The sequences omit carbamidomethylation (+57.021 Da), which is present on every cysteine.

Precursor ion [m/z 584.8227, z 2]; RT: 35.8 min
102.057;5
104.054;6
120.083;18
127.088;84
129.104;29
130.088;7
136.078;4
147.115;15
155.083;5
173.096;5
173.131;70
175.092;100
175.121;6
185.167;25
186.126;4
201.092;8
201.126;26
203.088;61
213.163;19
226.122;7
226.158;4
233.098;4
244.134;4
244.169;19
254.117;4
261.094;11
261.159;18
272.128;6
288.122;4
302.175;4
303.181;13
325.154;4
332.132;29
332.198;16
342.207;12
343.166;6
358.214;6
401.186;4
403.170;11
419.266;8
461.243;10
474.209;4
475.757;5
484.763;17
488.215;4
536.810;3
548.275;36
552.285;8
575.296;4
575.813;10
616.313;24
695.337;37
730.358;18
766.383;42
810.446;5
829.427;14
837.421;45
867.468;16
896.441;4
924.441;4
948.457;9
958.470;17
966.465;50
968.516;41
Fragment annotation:
147.115  y1 +K
419.266  y4 +SGK
810.446  y7 +DYL
867.468  y8 +G
968.516  y9 +T
484.763  y9++
201.126  b2 +SL
302.175  b3 +T
129.104  y1-H2O
130.088  y1-NH3
475.757  y9-H2O++
173.131  a2
575.813  parent-H2O++
136.078  imm Y
Leading candidate: SLTGDYLSGKK [very high]
PTMs: none
Molecular formula: C51H85N13O18
Error: +14.8 ppm
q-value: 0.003
Taxon: Carnobacterium maltaromaticum
Neutral mass: 1167.631 Da
Probably mixed in: AMEAAFSEANK, charge 2, m/z 584.78; its peaks: b2 203.088, y2 261.159, b3 332.132, y3 332.198, b4 403.170, y4 461.243, b5 474.209, y5 548.275, y7 766.383, y8 837.421, y9 966.465

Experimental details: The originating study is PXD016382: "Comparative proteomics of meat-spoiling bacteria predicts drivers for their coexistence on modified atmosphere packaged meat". Experimental condition: material: bacterial cells; medium: meat simulation medium; time: exponential growth phase. Enzyme used for proteolysis: trypsin. Fragmentation by HCD; spectra measured on Q Exactive HF-X.